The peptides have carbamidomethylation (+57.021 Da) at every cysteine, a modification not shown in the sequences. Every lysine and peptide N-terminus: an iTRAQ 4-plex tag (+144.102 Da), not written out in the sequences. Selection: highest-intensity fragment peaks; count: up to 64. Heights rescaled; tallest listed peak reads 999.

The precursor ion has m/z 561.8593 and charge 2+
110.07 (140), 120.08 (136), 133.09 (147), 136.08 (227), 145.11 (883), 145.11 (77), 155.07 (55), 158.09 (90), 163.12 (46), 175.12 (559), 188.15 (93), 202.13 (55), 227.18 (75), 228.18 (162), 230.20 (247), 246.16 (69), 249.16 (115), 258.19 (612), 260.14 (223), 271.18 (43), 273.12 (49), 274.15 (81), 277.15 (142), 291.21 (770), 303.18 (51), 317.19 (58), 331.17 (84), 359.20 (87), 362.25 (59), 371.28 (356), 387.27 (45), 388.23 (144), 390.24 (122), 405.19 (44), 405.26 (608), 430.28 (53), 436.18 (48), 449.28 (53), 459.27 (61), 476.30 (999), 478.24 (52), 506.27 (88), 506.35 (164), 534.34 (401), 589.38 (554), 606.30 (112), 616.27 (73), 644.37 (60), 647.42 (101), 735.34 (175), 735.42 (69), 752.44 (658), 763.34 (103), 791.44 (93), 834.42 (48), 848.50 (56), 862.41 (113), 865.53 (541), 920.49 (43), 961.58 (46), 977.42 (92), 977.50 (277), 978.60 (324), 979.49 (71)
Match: IIYIANK - secure
Modified residues: only the fixed ones
Formula: C48[13C]6H91N11[15N]2O12
Calculated mass: 1121.7052 Da
Cleavages seen: 6 of 6
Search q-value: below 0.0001
Protein: Enkurin (Enkur, Q6SP97)
Measured neutral mass: 1121.704 Da
Fragment assignments: 136.08 = imm(Y), 145.11 = tag ion, 230.20 = a1, 249.16 = internal-IY-CO, 258.19 = b1, 277.15 = internal-IY, 291.21 = y1, 371.28 = b2, 388.23 = y2-NH3, 390.24 = internal-IYI, 405.26 = y2, 459.27 = y3-NH3, 476.30 = y3, 506.35 = a3, 534.34 = b3, 589.38 = y4, 647.42 = b4, 735.42 = y5-NH3, 752.44 = y5, 848.50 = y6-NH3, 865.53 = y6

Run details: Organism: Mus musculus. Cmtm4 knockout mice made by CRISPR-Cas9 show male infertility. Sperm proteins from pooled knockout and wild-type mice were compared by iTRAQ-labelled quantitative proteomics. Experimental condition: material: sperm; itraq mix: Cmtm4 knockout and wild type. Proteolysis was carried out with trypsin. Tandem mass spectra were obtained on Q Exactive.